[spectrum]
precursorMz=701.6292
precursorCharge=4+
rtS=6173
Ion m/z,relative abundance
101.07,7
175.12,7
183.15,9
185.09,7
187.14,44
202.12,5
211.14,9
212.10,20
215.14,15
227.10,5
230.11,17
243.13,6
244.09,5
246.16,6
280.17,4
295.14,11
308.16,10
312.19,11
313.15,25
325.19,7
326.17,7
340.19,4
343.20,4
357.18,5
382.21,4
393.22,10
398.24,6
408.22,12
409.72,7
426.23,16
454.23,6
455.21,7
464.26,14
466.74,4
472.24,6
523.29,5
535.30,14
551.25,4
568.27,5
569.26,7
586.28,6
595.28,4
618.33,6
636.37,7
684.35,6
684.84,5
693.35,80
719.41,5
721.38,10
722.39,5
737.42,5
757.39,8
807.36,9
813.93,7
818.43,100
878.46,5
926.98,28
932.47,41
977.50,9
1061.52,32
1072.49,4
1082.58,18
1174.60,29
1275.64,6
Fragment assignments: a2 (187.14), y16++ (926.98), int. PNT (313.15), y19++ (1082.58), b4 (426.23), b2 (215.14), b4-H2O (408.22), b3 (312.19), int. PNT-H2O (295.14), y17++ (977.50), y6 (807.36), y13++ (757.39), imm. Q (101.07), int. PNTIPI (636.37), y1 (175.12), y14++ (813.93), int. IPN (325.19), a4 (398.24), y16+++ (618.33), int. PNTIP (523.29), b7-H2O (719.41), b7 (737.42), y15++ (878.46), y4 (595.28), int. PEL (340.19)
Ranking:
* TIPNTIPITPELIASHGLKPDEYQR, probability 0.99
Modifications: none | Chemical formula: C126H203N33O39 | Monoisotopic mass: 2802.4916 Da | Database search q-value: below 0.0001 | Residues the ladder does not order: T1-I2, T5-I6, I13-K19, P20-D21, E22-Q24
Another precursor seems to contribute: QTLENPWAAFAR (2+, m/z 702.35): b2 (230.11), y2 (246.16), b3 (343.20), y3 (393.22), y4 (464.26), b4 (472.24), y5 (535.30), b5 (586.28), y6 (721.38), y7 (818.43), y8 (932.47), y9 (1061.52), y10 (1174.60), y11 (1275.64)

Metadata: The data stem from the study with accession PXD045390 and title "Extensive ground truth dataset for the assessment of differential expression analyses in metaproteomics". The proteins had been digested by trypsin. Precursors were fragmented using HCD; instrument: Orbitrap Exploris 480.